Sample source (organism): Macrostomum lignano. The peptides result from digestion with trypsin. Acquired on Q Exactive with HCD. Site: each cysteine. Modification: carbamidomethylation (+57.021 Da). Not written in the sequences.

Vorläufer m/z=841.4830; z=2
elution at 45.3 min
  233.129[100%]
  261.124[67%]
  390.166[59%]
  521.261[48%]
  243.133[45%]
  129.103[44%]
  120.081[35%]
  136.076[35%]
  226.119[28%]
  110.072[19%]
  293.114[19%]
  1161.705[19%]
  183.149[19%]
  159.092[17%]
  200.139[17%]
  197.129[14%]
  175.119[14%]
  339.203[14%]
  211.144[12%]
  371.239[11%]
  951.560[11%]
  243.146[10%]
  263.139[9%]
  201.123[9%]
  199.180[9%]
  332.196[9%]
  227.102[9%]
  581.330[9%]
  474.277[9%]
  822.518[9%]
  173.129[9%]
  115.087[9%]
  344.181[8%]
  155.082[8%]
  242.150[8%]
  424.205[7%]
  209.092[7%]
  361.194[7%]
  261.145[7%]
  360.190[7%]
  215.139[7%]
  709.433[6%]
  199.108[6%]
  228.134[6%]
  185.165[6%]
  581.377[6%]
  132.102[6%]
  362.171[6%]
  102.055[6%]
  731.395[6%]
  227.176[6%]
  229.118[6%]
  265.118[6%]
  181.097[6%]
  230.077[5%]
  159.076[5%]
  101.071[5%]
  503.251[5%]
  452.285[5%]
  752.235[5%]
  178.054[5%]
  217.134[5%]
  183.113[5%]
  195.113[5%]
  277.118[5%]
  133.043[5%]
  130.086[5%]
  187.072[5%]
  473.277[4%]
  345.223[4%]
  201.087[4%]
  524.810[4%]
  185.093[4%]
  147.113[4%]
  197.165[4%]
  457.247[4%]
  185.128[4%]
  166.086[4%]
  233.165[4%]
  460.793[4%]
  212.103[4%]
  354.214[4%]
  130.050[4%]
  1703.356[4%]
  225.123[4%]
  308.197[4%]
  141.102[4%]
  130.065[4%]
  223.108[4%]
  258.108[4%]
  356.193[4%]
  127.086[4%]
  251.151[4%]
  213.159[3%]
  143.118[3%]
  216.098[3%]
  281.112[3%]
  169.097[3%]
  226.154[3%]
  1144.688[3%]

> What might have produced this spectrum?
KNKPQLLEPLPYEL, 99%

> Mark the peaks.
101.071,imm Q
102.055,imm E
132.102,y1
136.076,imm Y
226.119,b2-NH3
243.133,y2-H2O
243.146,b2
261.145,y2
308.197,int(PLP)
339.203,int(PQL)
354.214,b3-NH3
371.239,b3
390.166,int(PYE)
424.205,y3
452.285,int(PQLL)
503.251,y4-H2O
521.261,y4
524.810,b9 2+
581.330,int(PQLLE)
709.433,b6
731.395,y6
822.518,b7
951.560,b8
1161.705,b10

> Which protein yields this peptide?
Uncharacterized protein (BOX15_Mlig003755g6, A0A267GBK5), residues 145 to 158; the same sequence is also encoded elsewhere (other genes: 2).

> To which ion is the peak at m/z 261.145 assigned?
Assignment for m/z 261.145: y2, i.e. the last 2 residues (EL), charge 1+.

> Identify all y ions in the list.
y1, y2, y3, y4 and y6.

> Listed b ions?
b2, b3, b6, b7, b8, b9 and b10.